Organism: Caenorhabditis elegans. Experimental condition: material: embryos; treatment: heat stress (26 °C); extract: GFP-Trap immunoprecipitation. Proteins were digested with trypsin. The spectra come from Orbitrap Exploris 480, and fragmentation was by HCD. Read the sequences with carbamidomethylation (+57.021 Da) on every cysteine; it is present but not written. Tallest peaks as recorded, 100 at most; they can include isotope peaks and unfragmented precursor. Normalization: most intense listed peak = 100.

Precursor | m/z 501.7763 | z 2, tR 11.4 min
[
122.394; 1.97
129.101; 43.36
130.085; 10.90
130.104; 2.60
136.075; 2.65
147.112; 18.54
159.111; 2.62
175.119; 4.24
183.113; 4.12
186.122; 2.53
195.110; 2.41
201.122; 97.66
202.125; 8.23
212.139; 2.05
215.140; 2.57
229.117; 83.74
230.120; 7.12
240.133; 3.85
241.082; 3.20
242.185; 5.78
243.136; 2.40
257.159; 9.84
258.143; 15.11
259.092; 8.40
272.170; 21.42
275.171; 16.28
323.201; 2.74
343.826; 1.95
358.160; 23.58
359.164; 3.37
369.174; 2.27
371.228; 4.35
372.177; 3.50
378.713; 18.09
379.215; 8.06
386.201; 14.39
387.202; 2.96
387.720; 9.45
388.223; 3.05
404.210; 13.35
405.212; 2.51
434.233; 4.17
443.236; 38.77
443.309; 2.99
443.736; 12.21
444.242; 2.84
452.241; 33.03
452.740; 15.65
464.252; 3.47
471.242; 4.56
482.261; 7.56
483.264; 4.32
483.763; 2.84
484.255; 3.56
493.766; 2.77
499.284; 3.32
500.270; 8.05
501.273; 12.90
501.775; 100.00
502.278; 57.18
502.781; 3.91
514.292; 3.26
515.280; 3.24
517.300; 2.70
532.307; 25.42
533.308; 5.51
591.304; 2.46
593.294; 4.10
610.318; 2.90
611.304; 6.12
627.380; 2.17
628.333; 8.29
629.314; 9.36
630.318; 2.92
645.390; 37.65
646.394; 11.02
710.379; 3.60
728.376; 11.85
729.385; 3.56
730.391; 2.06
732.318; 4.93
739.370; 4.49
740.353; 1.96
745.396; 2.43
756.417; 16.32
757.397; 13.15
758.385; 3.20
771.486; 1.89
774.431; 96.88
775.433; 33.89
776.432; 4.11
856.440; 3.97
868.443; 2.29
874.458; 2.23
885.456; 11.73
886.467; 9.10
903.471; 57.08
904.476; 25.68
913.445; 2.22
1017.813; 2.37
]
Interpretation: VEELKEQK - 0.99
Mass error: -1.3 ppm
Backbone bonds with an ion: 7 of 7
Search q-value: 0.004
Protein: Vitellogenin-6 (vit-6, P18948)
Protein positions: 1163-1170
Organism: Caenorhabditis elegans
Observed mass: 1001.538 Da
What each peak is: 129.10 y1-H2O+, 130.09 y1-NH3+, 130.10 y1-H2O+ iso1, 147.11 y1+, 201.12 a2+, 202.13 a2+ iso1, 229.12 b2+, 230.12 b2+ iso1, 241.08 internal EE-H2O, 242.19 internal LK, 257.16 y2-H2O+, 258.14 y2-NH3+, 259.09 internal EE, 275.17 y2+, 323.20 y5++, 358.16 b3+, 359.16 b3+ iso1, 371.23 internal ELK, 372.18 internal EEL, 378.71 y6-H2O++, 379.22 y6-H2O++ iso1, 386.20 y3-H2O+, 387.20 y3-H2O+ iso1, 387.72 y6++, 388.22 y6++ iso1, 404.21 y3+, 405.21 y3+ iso1, 443.24 y7-H2O++, 443.74 y7-H2O++ iso1, 444.24 y7-H2O++ iso2, 452.24 y7++, 452.74 y7++ iso1, 471.24 b4+, 499.28 internal LKEQ, 500.27 internal EELK, 501.78 p++, 502.28 p++ iso1, 502.78 p++ iso2, 514.29 y4-H2O+, 515.28 y4-NH3+, 532.31 y4+, 533.31 y4+ iso1, 627.38 y5-H2O+, 645.39 y5+, 646.39 y5+ iso1, 728.38 b6+, 729.39 b6+ iso1, 730.39 b6+ iso2, 756.42 y6-H2O+, 757.40 y6-NH3+, 774.43 y6+, 775.43 y6+ iso1, 776.43 y6+ iso2, 856.44 b7+, 885.46 y7-H2O+, 886.47 y7-H2O+ iso1, 903.47 y7+, 904.48 y7+ iso1